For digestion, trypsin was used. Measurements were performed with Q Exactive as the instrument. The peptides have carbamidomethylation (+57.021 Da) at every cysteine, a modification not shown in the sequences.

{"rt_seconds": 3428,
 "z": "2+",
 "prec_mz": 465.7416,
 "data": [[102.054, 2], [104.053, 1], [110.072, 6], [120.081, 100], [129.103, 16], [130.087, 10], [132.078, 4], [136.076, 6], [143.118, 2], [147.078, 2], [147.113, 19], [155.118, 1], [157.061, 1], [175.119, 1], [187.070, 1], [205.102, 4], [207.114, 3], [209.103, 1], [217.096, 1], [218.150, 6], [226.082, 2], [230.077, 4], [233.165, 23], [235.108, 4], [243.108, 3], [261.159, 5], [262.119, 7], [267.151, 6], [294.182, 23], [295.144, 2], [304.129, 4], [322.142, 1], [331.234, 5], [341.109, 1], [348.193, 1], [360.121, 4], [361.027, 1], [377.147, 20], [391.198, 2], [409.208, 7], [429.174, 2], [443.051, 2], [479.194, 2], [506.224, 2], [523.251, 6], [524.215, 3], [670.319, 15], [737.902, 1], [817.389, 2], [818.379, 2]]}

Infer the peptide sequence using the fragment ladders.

The precursor is at m/z 465.7416, its charge is 2+, and its neutral mass is 929.469 Da.

y ladder, read from the C-terminal end, beginning with water plus a proton (19.018):
y1 147.113: +128.095 = K
y2 294.182: +147.069 = F
y3 409.208: +115.026 = D
y4 523.251: +114.043 = N
y5 670.319: +147.068 = F
y6 817.389: +147.070 = F
Remaining mass between the last y ion and MH+: 113.09 = L/I

LFFNDFK is the matched peptide, and its calculated mass is 929.465 Da. The masses do not tell L from I, so that choice is not read from the ladders.

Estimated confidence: near certain, 99%
Assignments:
y1: 147.11
y2: 294.18
y3: 409.21
y4: 523.25
y5: 670.32
y6: 817.39
b2: 261.16
y1-H2O: 129.10
y1-NH3: 130.09
y3-H2O: 391.20
y4-NH3: 506.22
a2: 233.17
int(ND): 230.08
int(FN): 262.12
int(FF-CO): 267.15
int(FF): 295.14
int(FND): 377.15
int(FFND): 524.22
immonium F: 120.08